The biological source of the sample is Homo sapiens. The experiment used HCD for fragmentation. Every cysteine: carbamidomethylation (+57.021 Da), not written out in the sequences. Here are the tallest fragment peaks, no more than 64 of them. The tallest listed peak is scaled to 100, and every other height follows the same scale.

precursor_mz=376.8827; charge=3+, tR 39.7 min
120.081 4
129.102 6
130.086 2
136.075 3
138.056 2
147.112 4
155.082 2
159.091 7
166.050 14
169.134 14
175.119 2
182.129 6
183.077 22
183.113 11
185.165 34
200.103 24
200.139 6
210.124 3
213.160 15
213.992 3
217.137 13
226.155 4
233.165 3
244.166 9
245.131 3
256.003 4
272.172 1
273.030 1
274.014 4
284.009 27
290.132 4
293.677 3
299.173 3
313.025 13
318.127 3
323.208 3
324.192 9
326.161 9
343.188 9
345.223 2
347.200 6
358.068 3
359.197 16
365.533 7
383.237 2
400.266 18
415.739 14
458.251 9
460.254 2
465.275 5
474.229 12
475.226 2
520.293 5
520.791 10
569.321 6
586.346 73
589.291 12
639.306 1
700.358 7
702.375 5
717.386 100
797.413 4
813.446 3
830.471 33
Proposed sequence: AQVLMWRPK - almost certain
Modified residues: none; Molecular formula: C52H85N15O11S; Intensity explained: 70%; Backbone bonds with an ion: 7 of 8; Order taken from the database: A1-Q2
Explained peaks:
mz,ion
129.102,y1-18
130.086,y1-17
147.112,y1
159.091,immonium W
183.077,b2-17
185.165,internal-VL-28
200.103,b2
213.160,internal-VL
217.137,internal-LM-28
226.155,y2-18
244.166,y2
245.131,internal-LM
290.132,internal-MW-28
293.677,y4^2+
299.173,b3
318.127,internal-MW
343.188,internal-WR
359.197,y5^2+
383.237,y3-17
400.266,y3
415.739,y6^2+
465.275,y7^2+
474.229,internal-MWR
520.791,y8-17^2+
569.321,y4-17
586.346,y4
700.358,y5-17
717.386,y5
813.446,y6-17
830.471,y6